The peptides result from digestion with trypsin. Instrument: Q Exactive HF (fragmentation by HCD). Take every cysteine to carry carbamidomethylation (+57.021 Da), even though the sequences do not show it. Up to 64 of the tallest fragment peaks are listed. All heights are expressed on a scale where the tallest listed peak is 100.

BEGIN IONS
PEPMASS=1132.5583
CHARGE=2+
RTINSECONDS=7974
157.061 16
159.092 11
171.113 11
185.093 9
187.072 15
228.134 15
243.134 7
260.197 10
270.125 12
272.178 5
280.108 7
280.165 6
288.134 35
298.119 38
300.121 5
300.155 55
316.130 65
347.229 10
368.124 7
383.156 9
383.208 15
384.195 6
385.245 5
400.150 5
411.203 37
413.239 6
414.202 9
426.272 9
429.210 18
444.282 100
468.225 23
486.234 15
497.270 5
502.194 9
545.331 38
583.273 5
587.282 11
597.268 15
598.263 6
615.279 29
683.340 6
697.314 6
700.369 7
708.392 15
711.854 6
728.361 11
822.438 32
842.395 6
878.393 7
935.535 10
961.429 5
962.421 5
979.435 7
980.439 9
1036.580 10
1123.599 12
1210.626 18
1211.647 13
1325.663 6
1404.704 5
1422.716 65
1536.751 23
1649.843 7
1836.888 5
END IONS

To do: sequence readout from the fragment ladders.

Precursor: m/z 1132.5583; charge: 2+; neutral mass: 2263.102 Da.

y series, reading in from the C-terminus, initial value water plus a proton (19.018):
y2 260.197: +241.179 = a gap, perhaps K + L/I
y3 347.229: +87.032 = S
y4 444.282: +97.053 = P
y5 545.331: +101.049 = T
y6 708.392: +163.061 = Y
y7 822.438: +114.046 = N
y8 935.535: +113.097 = L/I
y9 1036.580: +101.045 = T
y10 1123.599: +87.019 = S
y11 1210.626: +87.027 = S
y12 1325.663: +115.037 = D
y13 1422.716: +97.053 = P
y14 1536.751: +114.035 = N
y15 1649.843: +113.092 = L/I
Remaining mass between the last y ion and MH+: 614.27 = an unread stretch

b series, N-terminal end first, starting from the mass of a proton (1.007):
b2 316.130: +315.123 = a gap, perhaps E + W
b3 429.210: +113.080 = L/I
b4 486.234: +57.024 = G
b5 615.279: +129.045 = E
b6 728.361: +113.082 = L/I
b7 842.395: +114.034 = N

Reading, N- to C-terminus: [315.123]LGELNPDSSTLNYTPS[241.179] (unresolved stretches are given as masses). Mass does not tell L from I, so L stands for either.

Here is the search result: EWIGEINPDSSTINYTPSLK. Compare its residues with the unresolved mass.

- EW: calculated 315.122, observed 315.123
- LK: calculated 241.179, observed 241.179
Peptide mass: 2263.101 Da (calculated).

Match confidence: 99%
Fragment annotation: 444.282 [y4]; 1422.716 [y13]; 316.130 [b2]; 300.155 [int. IGE]; 298.119 [b2-H2O]; 545.331 [y5]; 411.203 [b3-H2O]; 288.134 [a2]; 822.438 [y7]; 615.279 [b5]; 468.225 [b4-H2O]; 1536.751 [y14]; 429.210 [b3]; 1210.626 [y11]; 486.234 [b4]; 187.072 [int. GE]; 228.134 [int. IN]; 597.268 [b5-H2O]; 708.392 [y6]; 1123.599 [y10]; 587.282 [a5]; 159.092 [Imm-W]; 171.113 [int. IG]; 728.361 [b6]; 347.229 [y3]; 260.197 [y2]; 935.535 [y8]; 1036.580 [y9]; 426.272 [y4-H2O]; 414.202 [int. GEIN]; 185.093 [int. PS]; 1649.843 [y15]; 700.369 [a6]; 243.134 [int. EI]; 842.395 [b7]; 413.239 [int. IGEI]; 1325.663 [y12]; 711.854 [y13++]; 300.121 [int. PDS]; 1404.704 [y13-H2O]